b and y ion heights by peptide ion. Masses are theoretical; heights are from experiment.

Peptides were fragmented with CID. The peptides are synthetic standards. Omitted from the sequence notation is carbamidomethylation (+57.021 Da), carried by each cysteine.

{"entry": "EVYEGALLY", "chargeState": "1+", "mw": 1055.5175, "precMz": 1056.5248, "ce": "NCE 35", "peaks": [[295.165,2,"y2"],[392.182,67,"b3"],[408.249,39,"y3"],[479.286,30,"y4"],[521.224,116,"b4"],[536.308,71,"y5"],[578.246,70,"b5"],[649.283,876,"b6"],[665.350,362,"y6"],[762.367,4563,"b7"],[828.414,499,"y7"],[875.451,9999,"b8"],[927.482,5,"y8"]]}

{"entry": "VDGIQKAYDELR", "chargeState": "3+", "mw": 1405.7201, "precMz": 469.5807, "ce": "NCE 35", "peaks": [[175.119,72,"y1"],[209.126,22,"y3²⁺"],[215.103,1775,"b2"],[266.640,243,"y4²⁺"],[272.124,287,"b3"],[288.203,598,"y2"],[321.184,85,"b6²⁺"],[348.172,1051,"y5²⁺"],[356.703,210,"b7²⁺"],[383.690,94,"y6²⁺"],[385.208,433,"b4"],[417.246,884,"y3"],[438.235,404,"b8²⁺"],[447.738,479,"y7²⁺"],[495.748,344,"b9²⁺"],[511.767,4062,"y8²⁺"],[532.273,2917,"y4"],[560.269,166,"b10²⁺"],[568.309,314,"y9²⁺"],[596.820,9999,"y10²⁺"],[616.812,37,"b11²⁺"],[641.362,100,"b6"],[654.333,7597,"y11²⁺"],[695.336,1531,"y5"],[712.399,248,"b7"],[766.373,216,"y6"],[875.462,44,"b8"],[894.468,25,"y7"],[990.489,7,"b9"],[1022.527,14,"y8"]]}

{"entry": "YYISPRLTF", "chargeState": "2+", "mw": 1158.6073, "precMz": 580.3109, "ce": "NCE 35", "peaks": [[166.086,40,"y1"],[267.134,126,"y2"],[317.190,106,"y5²⁺"],[327.134,6425,"b2"],[360.706,11,"y6²⁺"],[380.218,38,"y3"],[390.706,4,"b6²⁺"],[417.248,709,"y7²⁺"],[440.218,2012,"b3"],[447.248,24,"b7²⁺"],[497.771,559,"b8²⁺"],[498.779,415,"y8²⁺"],[527.250,1125,"b4"],[536.319,143,"y4"],[624.303,49,"b5"],[633.372,3742,"y5"],[720.404,8427,"y6"],[780.404,83,"b6"],[833.488,9999,"y7"],[893.488,223,"b7"],[994.536,541,"b8"],[996.551,239,"y8"]]}

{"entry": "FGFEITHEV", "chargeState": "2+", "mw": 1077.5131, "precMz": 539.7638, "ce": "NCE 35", "peaks": [[205.097,2463,"b2"],[243.121,99,"y4²⁺"],[247.129,327,"y2"],[352.166,2785,"b3"],[364.185,9,"y6²⁺"],[384.188,3247,"y3"],[416.703,367,"b7²⁺"],[437.719,6279,"y7²⁺"],[466.230,228,"y8²⁺"],[481.208,8852,"b4"],[481.224,8852,"b8²⁺"],[485.235,9999,"y4"],[594.292,2888,"b5"],[598.320,9325,"y5"],[695.340,917,"b6"],[727.362,8495,"y6"],[832.399,1095,"b7"],[874.430,4963,"y7"],[931.452,2693,"y8"],[961.441,850,"b8"]]}

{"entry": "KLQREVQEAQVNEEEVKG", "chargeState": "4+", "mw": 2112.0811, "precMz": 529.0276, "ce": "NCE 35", "peaks": [[152.105,1,"y3²⁺"],[204.134,1038,"y2"],[219.134,18,"b5³⁺"],[242.186,39,"b2"],[252.157,13,"b6³⁺"],[281.148,134,"y5²⁺"],[303.203,982,"y3"],[328.198,122,"b5²⁺"],[337.858,181,"b8³⁺"],[345.669,417,"y6²⁺"],[361.537,370,"b9³⁺"],[370.245,135,"b3"],[377.732,121,"b6²⁺"],[402.690,1350,"y7²⁺"],[404.223,2247,"b10³⁺"],[432.245,2619,"y4"],[437.246,1994,"b11³⁺"],[441.761,213,"b7²⁺"],[452.225,865,"y8²⁺"],[475.260,2842,"b12³⁺"],[506.283,1960,"b8²⁺"],[516.254,933,"y9²⁺"],[518.274,92,"b13³⁺"],[541.801,2380,"b9²⁺"],[551.772,207,"y10²⁺"],[561.288,3986,"y5"],[561.288,3986,"b14³⁺"],[581.955,42,"y15³⁺"],[604.302,1686,"b15³⁺"],[605.831,9999,"b10²⁺"],[616.294,79,"y11²⁺"],[624.641,71,"y16³⁺"],[655.365,4157,"b11²⁺"],[655.389,4157,"b5"],[662.336,246,"y17³⁺"],[680.024,800,"b17³⁺"],[680.323,800,"y12²⁺"],[690.330,2754,"y6"],[712.386,1600,"b12²⁺"],[729.857,215,"y13²⁺"],[754.457,131,"b6"],[776.908,1564,"b13²⁺"],[794.378,13,"y14²⁺"],[804.373,1929,"y7"],[841.429,284,"b14²⁺"],[872.429,23,"y15²⁺"],[882.516,28,"b7"],[903.442,364,"y8"],[905.950,1767,"b15²⁺"],[936.458,2,"y16²⁺"],[1011.558,10,"b8"],[1031.500,27,"y9"],[1082.595,20,"b9"],[1210.654,5,"b10"]]}

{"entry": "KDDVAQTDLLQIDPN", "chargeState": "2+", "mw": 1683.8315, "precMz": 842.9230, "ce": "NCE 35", "peaks": [[230.114,4,"y2"],[244.129,90,"b2"],[345.140,3064,"y3"],[359.156,107,"b3"],[437.201,39,"b8²⁺"],[458.225,1427,"y4"],[493.743,46,"b9²⁺"],[529.262,983,"b5"],[550.285,160,"b10²⁺"],[586.283,2409,"y5"],[614.314,942,"b11²⁺"],[657.320,1837,"b6"],[670.856,1254,"b12²⁺"],[699.367,1442,"y6"],[728.370,2937,"b13²⁺"],[758.368,1174,"b7"],[776.896,771,"b14²⁺"],[812.451,1011,"y7"],[873.395,1091,"b8"],[927.478,799,"y8"],[986.479,2253,"b9"],[1028.526,1263,"y9"],[1099.563,5629,"b10"],[1156.584,850,"y10"],[1227.622,4831,"y11"],[1326.690,72,"y12"],[1340.706,9179,"b12"],[1441.717,48,"y13"],[1455.733,9999,"b13"],[1552.785,14,"b14"]]}

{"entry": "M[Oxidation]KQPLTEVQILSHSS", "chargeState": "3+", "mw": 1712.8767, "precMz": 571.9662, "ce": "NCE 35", "peaks": [[193.082,822,"y2"],[202.602,85,"b3²⁺"],[209.090,125,"y4²⁺"],[251.128,395,"b4²⁺"],[276.138,498,"b2"],[307.670,246,"b5²⁺"],[322.174,265,"y6²⁺"],[330.141,1074,"y3"],[358.194,301,"b6²⁺"],[386.203,591,"y7²⁺"],[404.196,602,"b3"],[417.173,3115,"y4"],[422.715,1308,"b7²⁺"],[435.738,664,"y8²⁺"],[472.250,2849,"b8²⁺"],[500.259,939,"y9²⁺"],[501.249,487,"b4"],[530.257,3010,"y5"],[536.279,3296,"b9²⁺"],[550.783,1075,"y10²⁺"],[592.821,3859,"b10²⁺"],[607.325,255,"y11²⁺"],[614.333,1981,"b5"],[643.341,2176,"y6"],[649.363,4345,"b11²⁺"],[655.851,578,"y12²⁺"],[692.879,1562,"b12²⁺"],[715.381,579,"b6"],[719.880,342,"y13²⁺"],[761.408,9999,"b13²⁺"],[771.400,1894,"y7"],[783.928,224,"y14²⁺"],[804.924,3510,"b14²⁺"],[844.423,792,"b7"],[870.468,322,"y8"],[943.492,779,"b8"],[999.511,189,"y9"],[1071.550,162,"b9"],[1100.558,151,"y10"],[1297.718,9,"b11"]]}

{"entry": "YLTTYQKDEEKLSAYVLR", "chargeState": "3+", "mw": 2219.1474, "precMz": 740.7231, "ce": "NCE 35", "peaks": [[277.155,451,"b2"],[288.203,109,"y2"],[311.190,17,"y5²⁺"],[378.202,238,"b3"],[387.271,263,"y3"],[411.248,73,"y7²⁺"],[475.295,344,"y8²⁺"],[479.250,56,"b4"],[507.251,39,"b8²⁺"],[539.816,549,"y9²⁺"],[550.335,1127,"y4"],[571.772,44,"b9²⁺"],[604.338,830,"y10²⁺"],[621.372,1319,"y5"],[636.293,221,"b10²⁺"],[661.851,306,"y11²⁺"],[700.341,292,"b11²⁺"],[708.404,4587,"y6"],[725.899,964,"y12²⁺"],[756.883,1067,"b12²⁺"],[770.372,159,"b6"],[789.928,747,"y13²⁺"],[800.399,432,"b13²⁺"],[821.488,3545,"y7"],[835.917,161,"b14²⁺"],[871.460,2197,"y14²⁺"],[898.467,120,"b7"],[917.449,142,"b15²⁺"],[921.983,3108,"y15²⁺"],[949.583,393,"y8"],[966.983,212,"b16²⁺"],[972.507,9999,"y16²⁺"],[1013.494,718,"b8"],[1023.525,269,"b17²⁺"],[1029.049,454,"y17²⁺"],[1078.625,162,"y9"],[1142.536,660,"b9"],[1207.668,156,"y10"],[1271.579,808,"b10"],[1322.695,189,"y11"],[1399.674,111,"b11"],[1450.790,51,"y12"],[1512.758,5,"b12"],[1578.849,5,"y13"],[1670.827,5,"b14"]]}

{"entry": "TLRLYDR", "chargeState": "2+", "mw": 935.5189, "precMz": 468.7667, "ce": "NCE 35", "peaks": [[175.119,4384,"y1"],[215.139,424,"b2"],[242.666,4,"b4²⁺"],[290.146,190,"y2"],[361.701,399,"y5²⁺"],[371.240,765,"b3"],[381.711,59,"b6²⁺"],[418.243,419,"y6²⁺"],[453.209,898,"y3"],[484.324,200,"b4"],[566.293,1787,"y4"],[647.388,663,"b5"],[722.394,8,"y5"],[762.414,9999,"b6"],[835.478,4,"y6"]]}

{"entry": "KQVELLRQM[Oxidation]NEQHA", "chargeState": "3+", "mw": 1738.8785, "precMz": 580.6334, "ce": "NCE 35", "peaks": [[227.114,485,"y2"],[257.161,134,"b2"],[355.172,357,"y3"],[356.224,151,"b6²⁺"],[356.229,151,"b3"],[373.150,25,"y6²⁺"],[434.274,91,"b7²⁺"],[437.180,47,"y7²⁺"],[484.215,113,"y4"],[485.272,197,"b4"],[498.303,128,"b8²⁺"],[515.230,630,"y8²⁺"],[571.772,958,"y9²⁺"],[571.821,958,"b9²⁺"],[598.258,195,"y5"],[598.356,195,"b5"],[628.314,1053,"y10²⁺"],[628.843,1053,"b10²⁺"],[693.364,2705,"b11²⁺"],[711.440,251,"b6"],[742.370,5981,"y12²⁺"],[745.293,196,"y6"],[757.393,4043,"b12²⁺"],[806.399,9999,"y13²⁺"],[825.923,309,"b13²⁺"],[867.541,69,"b7"],[873.352,36,"y7"],[995.600,7,"b8"],[1029.453,99,"y8"],[1142.537,4,"y9"],[1142.635,4,"b9"],[1255.621,9,"y10"],[1385.721,148,"b11"]]}

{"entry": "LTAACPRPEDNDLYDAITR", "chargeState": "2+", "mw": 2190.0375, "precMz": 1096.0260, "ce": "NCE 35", "peaks": [[389.251,66,"y3"],[460.288,5390,"y4"],[517.244,154,"b5"],[556.264,85,"b10²⁺"],[575.315,431,"y5"],[598.283,59,"y10²⁺"],[613.285,35,"b11²⁺"],[614.297,93,"b6"],[662.804,60,"y11²⁺"],[711.331,203,"y12²⁺"],[727.341,146,"b13²⁺"],[738.378,228,"y6"],[770.398,1078,"b7"],[789.381,104,"y13²⁺"],[808.872,176,"b14²⁺"],[837.908,1221,"y14²⁺"],[851.462,7802,"y7"],[866.386,291,"b15²⁺"],[867.451,257,"b8"],[901.904,450,"b16²⁺"],[917.923,486,"y15²⁺"],[953.442,186,"y16²⁺"],[966.489,884,"y8"],[988.960,1020,"y17²⁺"],[996.493,2737,"b9"],[1008.970,250,"b18²⁺"],[1039.484,1110,"y18²⁺"],[1080.532,7890,"y9"],[1111.520,8593,"b10"],[1195.559,1963,"y10"],[1225.563,286,"b11"],[1340.590,8627,"b12"],[1421.654,2627,"y12"],[1453.674,427,"b13"],[1577.755,31,"y13"],[1616.737,493,"b14"],[1674.808,28,"y14"],[1731.764,9999,"b15"],[1802.801,241,"b16"],[1915.885,406,"b17"],[1976.913,80,"y17"]]}

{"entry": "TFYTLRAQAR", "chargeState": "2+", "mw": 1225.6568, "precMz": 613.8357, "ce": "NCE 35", "peaks": [[175.119,2098,"y1"],[246.156,1241,"y2"],[249.123,5141,"b2"],[301.180,652,"y5²⁺"],[357.722,1242,"y6²⁺"],[374.215,1841,"y3"],[391.713,110,"b6²⁺"],[408.246,1440,"y7²⁺"],[412.187,872,"b3"],[427.232,884,"b7²⁺"],[445.252,7861,"y4"],[489.778,4711,"y8²⁺"],[491.261,1506,"b8²⁺"],[513.234,3264,"b4"],[526.780,610,"b9²⁺"],[563.312,2795,"y9²⁺"],[601.353,1164,"y5"],[626.318,191,"b5"],[714.437,512,"y6"],[782.420,2710,"b6"],[815.485,1411,"y7"],[853.457,1549,"b7"],[978.548,439,"y8"],[981.515,3110,"b8"],[1052.552,9999,"b9"]]}

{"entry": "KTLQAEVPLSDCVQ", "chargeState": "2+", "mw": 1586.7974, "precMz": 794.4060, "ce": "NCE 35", "peaks": [[230.150,10,"b2"],[246.145,68,"y2"],[343.234,117,"b3"],[406.175,175,"y3"],[434.250,31,"b8²⁺"],[471.293,175,"b4"],[521.202,152,"y4"],[534.308,55,"b10²⁺"],[542.330,148,"b5"],[591.822,109,"b11²⁺"],[608.234,420,"y5"],[671.372,1383,"b6"],[671.837,1383,"b12²⁺"],[721.319,1681,"y6"],[721.371,1681,"b13²⁺"],[770.441,9999,"b7"],[818.371,9823,"y7"],[867.493,129,"b8"],[917.440,1057,"y8"],[980.578,1053,"b9"],[1046.482,233,"y9"],[1067.609,462,"b10"],[1117.519,560,"y10"],[1182.636,330,"b11"],[1245.578,137,"y11"],[1342.667,270,"b12"],[1358.662,74,"y12"],[1441.736,1019,"b13"],[1459.710,16,"y13"]]}

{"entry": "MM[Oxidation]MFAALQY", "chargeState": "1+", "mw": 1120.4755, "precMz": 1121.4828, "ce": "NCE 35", "peaks": [[410.124,184,"b3"],[423.224,98,"y3"],[494.261,120,"y4"],[557.192,391,"b4"],[565.298,399,"y5"],[628.229,1391,"b5"],[699.266,3774,"b6"],[712.366,458,"y6"],[812.350,9560,"b7"],[843.407,674,"y7"],[940.409,9999,"b8"],[990.442,97,"y8"]]}